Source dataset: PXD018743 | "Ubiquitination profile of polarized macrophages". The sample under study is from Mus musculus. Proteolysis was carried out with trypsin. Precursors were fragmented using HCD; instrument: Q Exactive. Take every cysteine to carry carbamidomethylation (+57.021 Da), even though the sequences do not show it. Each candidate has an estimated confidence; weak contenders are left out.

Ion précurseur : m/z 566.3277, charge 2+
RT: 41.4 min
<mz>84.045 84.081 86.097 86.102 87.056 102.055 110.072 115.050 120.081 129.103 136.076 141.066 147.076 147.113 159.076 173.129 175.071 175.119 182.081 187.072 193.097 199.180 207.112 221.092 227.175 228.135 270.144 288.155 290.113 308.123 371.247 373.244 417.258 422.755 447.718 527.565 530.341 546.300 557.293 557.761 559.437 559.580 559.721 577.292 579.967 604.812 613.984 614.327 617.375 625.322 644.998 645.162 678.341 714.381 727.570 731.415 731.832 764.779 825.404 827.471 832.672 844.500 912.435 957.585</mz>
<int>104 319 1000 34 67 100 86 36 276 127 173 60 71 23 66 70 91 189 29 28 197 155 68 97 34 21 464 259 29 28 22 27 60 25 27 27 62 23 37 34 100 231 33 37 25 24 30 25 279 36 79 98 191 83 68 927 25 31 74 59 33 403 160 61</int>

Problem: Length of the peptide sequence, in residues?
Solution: Number of residues: 9.

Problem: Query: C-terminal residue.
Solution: Arginine (R).

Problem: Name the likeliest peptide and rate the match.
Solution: SSLINSLK[GG]R [0.99]

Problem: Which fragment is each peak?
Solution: 86.10 imm(L/I) | 87.06 imm(N) | 147.08 a(2) | 175.07 b(2) | 175.12 y(1) | 199.18 int LI-CO | 227.18 int LI | 228.14 int IN | 270.14 b(3)-H2O | 288.16 b(3) | 417.26 y(2) | 422.76 y(6)++ | 530.34 y(3) | 617.38 y(4) | 731.42 y(5) | 827.47 y(6)-NH3 | 844.50 y(6) | 957.59 y(7)

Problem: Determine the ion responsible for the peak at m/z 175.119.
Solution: m/z 175.119 corresponds to y(1), i.e. the last residue (R), charge 1+.